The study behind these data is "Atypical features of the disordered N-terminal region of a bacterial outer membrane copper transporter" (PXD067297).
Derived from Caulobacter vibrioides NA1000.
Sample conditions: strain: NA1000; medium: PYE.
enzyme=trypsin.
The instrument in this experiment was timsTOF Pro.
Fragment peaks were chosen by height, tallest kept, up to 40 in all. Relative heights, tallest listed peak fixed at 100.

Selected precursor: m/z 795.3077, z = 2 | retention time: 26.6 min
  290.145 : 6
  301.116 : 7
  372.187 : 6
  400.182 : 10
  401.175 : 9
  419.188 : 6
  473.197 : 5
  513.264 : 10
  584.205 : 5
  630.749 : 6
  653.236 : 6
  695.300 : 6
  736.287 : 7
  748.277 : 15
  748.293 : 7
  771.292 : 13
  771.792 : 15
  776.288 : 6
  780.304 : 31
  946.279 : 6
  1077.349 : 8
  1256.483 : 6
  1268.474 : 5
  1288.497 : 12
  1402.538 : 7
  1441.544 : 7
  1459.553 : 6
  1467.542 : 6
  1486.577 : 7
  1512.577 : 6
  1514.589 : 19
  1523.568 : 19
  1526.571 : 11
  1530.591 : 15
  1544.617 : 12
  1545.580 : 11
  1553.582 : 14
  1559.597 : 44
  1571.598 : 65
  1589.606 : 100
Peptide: GENVINSQFEEDR with an iron(III) ion in place of three protons (+52.911 Da); the site is not settled
ID confidence: 40%
Other possibilities: none of these - 60%
Assigned peaks: 290.145 y2, 301.116 b3, 372.187 a4, 400.182 b4, 401.175 y3-18, 419.188 y3, 513.264 b5, 946.279 y7-17, 1077.349 y8, 1514.589 y12-18, 1589.606 p